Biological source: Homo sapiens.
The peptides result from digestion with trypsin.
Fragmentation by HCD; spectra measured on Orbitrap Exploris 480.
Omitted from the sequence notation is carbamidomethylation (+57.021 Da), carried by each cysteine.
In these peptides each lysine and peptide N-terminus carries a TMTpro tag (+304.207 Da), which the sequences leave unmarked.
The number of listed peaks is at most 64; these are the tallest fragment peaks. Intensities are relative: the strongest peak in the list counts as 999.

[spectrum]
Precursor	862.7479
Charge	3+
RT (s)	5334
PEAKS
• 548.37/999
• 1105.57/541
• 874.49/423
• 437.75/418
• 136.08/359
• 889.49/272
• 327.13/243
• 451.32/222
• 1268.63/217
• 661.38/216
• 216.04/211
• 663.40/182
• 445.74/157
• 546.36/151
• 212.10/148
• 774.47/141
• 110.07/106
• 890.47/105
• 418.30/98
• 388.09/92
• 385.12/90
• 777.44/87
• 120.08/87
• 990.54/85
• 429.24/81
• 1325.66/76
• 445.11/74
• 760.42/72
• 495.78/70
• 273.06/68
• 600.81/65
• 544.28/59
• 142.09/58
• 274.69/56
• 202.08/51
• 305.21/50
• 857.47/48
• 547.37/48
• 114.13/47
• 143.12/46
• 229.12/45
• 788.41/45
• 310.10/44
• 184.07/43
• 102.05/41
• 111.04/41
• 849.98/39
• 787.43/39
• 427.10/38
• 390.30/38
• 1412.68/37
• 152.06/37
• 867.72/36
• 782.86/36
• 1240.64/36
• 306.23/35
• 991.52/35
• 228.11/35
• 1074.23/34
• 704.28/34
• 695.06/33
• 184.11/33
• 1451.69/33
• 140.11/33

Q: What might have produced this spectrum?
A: LQDLDTDYGSGY(ph)PNDPK
Reliability: fairly confident
Also possible: nothing close

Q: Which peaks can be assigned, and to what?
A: 136.08 is imm. Y, 184.07 is internal GSG-H2O, 184.11 is internal PN-CO, 202.08 is internal GSG, 212.10 is internal PN, 216.04 is imm. Y(ph), 229.12 is internal DL, 274.69 is y2++, 305.21 is whole tag, 327.13 is internal PND, 388.09 is internal SGY(ph), 390.30 is a1, 418.30 is b1, 429.24 is y5-NH3++, 437.75 is y5++, 445.11 is internal GSGY(ph), 451.32 is y1, 546.36 is b2, 548.37 is y2, 661.38 is b3, 663.40 is y3, 760.42 is y4-NH3, 774.47 is b4, 777.44 is y4, 857.47 is y5-NH3, 874.49 is y5, 889.49 is b5, 990.54 is b6, 1105.57 is b7, 1240.64 is a8, 1268.63 is b8, 1325.66 is b9, 1412.68 is b10, 1451.69 is b11-H2O

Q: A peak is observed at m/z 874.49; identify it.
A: m/z: 874.49 | Ion: y5 | Description: the last 5 residues (PNDPK), charge 1+

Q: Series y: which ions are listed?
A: y1, y2, y3, y4 and y5.

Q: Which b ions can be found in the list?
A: b1, b2, b3, b4, b5, b6, b7, b8, b9 and b10.

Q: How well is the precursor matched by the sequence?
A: theoretical_mz=862.7467; error=+1.4 ppm.